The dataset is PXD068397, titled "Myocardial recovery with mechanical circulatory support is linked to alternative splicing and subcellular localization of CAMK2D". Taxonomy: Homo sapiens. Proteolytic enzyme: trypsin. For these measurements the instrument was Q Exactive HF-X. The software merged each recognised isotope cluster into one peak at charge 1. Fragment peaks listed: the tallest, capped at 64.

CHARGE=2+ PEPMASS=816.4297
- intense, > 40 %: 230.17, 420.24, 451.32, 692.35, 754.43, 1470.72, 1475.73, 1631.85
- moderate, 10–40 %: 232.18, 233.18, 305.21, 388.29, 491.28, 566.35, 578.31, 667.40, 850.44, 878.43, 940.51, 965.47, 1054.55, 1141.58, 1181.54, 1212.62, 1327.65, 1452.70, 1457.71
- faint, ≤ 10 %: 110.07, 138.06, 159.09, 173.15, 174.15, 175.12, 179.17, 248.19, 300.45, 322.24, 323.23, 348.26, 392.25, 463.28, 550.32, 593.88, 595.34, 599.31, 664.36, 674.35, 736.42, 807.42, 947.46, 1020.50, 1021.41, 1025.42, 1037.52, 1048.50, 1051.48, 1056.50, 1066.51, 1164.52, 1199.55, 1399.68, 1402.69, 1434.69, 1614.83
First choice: [+304.2071]-DASNWSTDK[+304.2071] (prob. 0.99)
Modified residues: a TMTpro tag on the N-terminus and a TMTpro tag on K9
Formula: C58[13C]14H112N14[15N]4O24
Explained intensity: 62%
Cleavages seen: 8 of 8
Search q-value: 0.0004
Protein match: Activator of 90 kDa heat shock protein ATPase homolog 1 (AHSA1, O95433)
Neutral mass: 1630.845 Da
Residues the ladder does not order: none
What each peak is:
1631.85: p
451.32: y1
420.24: b1
692.35: b4
754.43: y4
1181.54: b8
878.43: b5
305.21: tag ion
850.44: a5
578.31: b3
667.40: y3
491.28: b2
566.35: y2
940.51: y5
1212.62: y8
965.47: b6
1054.55: y6
1141.58: y7
664.36: a4
1048.50: b7-H2O
1066.51: b7
463.28: a2
947.46: b6-H2O
674.35: b4-H2O
550.32: a3
1164.52: b8-NH3
1037.52: y6-NH3
159.09: Imm-W
807.42: p-H2O^2+
392.25: a1
736.42: y4-H2O